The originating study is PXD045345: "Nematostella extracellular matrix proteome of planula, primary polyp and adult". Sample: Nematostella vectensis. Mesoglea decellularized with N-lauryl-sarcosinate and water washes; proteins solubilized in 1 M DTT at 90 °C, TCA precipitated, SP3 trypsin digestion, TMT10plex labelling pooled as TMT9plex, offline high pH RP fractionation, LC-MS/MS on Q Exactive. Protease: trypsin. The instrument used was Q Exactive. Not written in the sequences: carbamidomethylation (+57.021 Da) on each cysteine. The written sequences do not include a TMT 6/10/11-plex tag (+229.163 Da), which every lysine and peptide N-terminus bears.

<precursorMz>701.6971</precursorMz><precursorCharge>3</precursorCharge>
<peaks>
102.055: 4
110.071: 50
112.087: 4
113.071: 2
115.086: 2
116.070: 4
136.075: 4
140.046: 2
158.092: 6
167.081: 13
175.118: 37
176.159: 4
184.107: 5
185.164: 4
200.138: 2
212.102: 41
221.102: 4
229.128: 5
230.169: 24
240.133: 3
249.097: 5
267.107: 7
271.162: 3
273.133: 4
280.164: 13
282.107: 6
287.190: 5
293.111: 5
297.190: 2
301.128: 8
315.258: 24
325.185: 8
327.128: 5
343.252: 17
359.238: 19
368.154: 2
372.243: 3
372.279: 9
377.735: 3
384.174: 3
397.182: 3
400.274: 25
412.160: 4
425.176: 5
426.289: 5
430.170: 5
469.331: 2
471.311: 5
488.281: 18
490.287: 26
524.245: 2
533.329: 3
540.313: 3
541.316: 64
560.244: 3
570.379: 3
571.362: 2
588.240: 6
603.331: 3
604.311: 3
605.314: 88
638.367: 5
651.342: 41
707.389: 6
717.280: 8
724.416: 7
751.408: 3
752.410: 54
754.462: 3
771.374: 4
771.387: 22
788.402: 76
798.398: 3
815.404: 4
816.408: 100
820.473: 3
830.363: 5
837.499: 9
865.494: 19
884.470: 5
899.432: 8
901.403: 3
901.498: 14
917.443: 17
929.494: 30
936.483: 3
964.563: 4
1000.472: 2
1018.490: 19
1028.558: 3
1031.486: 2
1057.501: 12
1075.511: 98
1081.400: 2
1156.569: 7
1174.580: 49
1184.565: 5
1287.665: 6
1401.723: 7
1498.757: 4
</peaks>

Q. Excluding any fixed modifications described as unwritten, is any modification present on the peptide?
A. Yes, namely oxidation on M2.

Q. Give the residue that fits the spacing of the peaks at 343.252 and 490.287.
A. The separation is 147.035, consistent with methionine (M) with oxidation at residue mass 147.035.

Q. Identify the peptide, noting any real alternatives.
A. IM[+15.9949]DPNIVGTEHYEIAR
Assignment confidence: secure

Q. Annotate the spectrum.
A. 816.408 is b5 | 1075.511 is y9 | 605.314 is b3 | 788.402 is y6 | 541.316 is b3-CH4SO | 752.410 is b5-CH4SO | 110.071 is H immonium | 1174.580 is y10 | 212.102 is int(PN) | 651.342 is y5 | 175.118 is y1 | 929.494 is b6 | 490.287 is b2 | 315.258 is a1 | 230.169 is intact tag | 1018.490 is y8 | 359.238 is y3 | 865.494 is b6-CH4SO | 488.281 is y4 | 343.252 is b1 | 917.443 is y7 | 901.498 is a6 | 1057.501 is y9-H2O | 301.128 is int(HY) | 325.185 is int(PNI) | 899.432 is y7-H2O | 1156.569 is y10-H2O | 267.107 is int(EH) | 1287.665 is y11 | 158.092 is y1-NH3 | 425.176 is int(GTEH) | 638.367 is b4-CH4SO | 426.289 is b2-CH4SO | 229.128 is y2-NH3 | 249.097 is int(EH-H2O) | 327.128 is int(DPN) | 293.111 is int(YE) | 184.107 is int(PN-CO) | 430.170 is int(EHY) | 412.160 is int(EHY-H2O) | 273.133 is int(HY-CO) | 112.087 is R-NH3 immonium | 136.075 is Y immonium | 1498.757 is y13 | 964.563 is b7-CH4SO | 771.374 is y6-NH3 | 102.055 is E immonium | 798.398 is b5-H2O | 1028.558 is b7 | 368.154 is int(TEH) | 1000.472 is y8-H2O

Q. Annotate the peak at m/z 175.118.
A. m/z: 175.118 | Ion: y1 | Description: the last residue (R), charge 1+